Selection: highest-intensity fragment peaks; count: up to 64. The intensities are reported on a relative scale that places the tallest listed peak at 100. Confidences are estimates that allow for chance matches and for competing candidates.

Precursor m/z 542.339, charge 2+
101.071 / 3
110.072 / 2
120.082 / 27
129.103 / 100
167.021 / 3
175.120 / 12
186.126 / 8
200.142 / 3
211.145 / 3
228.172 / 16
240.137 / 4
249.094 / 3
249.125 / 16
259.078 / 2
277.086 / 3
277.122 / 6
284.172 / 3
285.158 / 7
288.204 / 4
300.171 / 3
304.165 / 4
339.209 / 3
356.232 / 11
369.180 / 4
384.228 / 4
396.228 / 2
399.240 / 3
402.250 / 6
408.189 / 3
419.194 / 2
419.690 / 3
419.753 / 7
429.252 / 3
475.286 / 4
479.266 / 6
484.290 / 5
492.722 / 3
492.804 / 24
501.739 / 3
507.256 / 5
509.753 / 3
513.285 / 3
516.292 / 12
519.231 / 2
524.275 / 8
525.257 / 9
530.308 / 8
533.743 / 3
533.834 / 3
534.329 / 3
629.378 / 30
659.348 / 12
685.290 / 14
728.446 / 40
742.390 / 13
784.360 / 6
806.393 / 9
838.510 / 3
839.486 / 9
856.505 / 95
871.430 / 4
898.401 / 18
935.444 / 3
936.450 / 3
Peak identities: imm(Q) = 101.071; y1 = 175.120; b2-NH3 = 211.145; b2 = 228.172; y2 = 288.204; b3-NH3 = 339.209; b3 = 356.232; y3 = 402.250; y8-NH3 2+ = 484.290; y8 2+ = 492.804; y4 = 516.292; y5 = 629.378; y6 = 728.446; y7-NH3 = 839.486; y7 = 856.505
Peptide call: VKQVLNNLR [0.99]
Modified residues: none
Elemental formula: C47H86N16O13
Cleavages seen: 8 of 8
Protein match: methylmalonyl-CoA mutase (SAMN02745219_00420, A0A1M6BJS7)
Location: 505-513

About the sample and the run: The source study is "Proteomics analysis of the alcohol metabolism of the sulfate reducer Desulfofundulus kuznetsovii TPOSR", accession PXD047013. The sample comes from Desulfofundulus sp. TPOSR. Recorded for this sample: strain: TPOSR (DSM 110707); genome: GCF_011393055.1; material: cells; treatment: methanol (20 mM) as electron donor; time: mid-exponential phase. Digestion protease: trypsin. Acquisition: HCD on Orbitrap Exploris 480.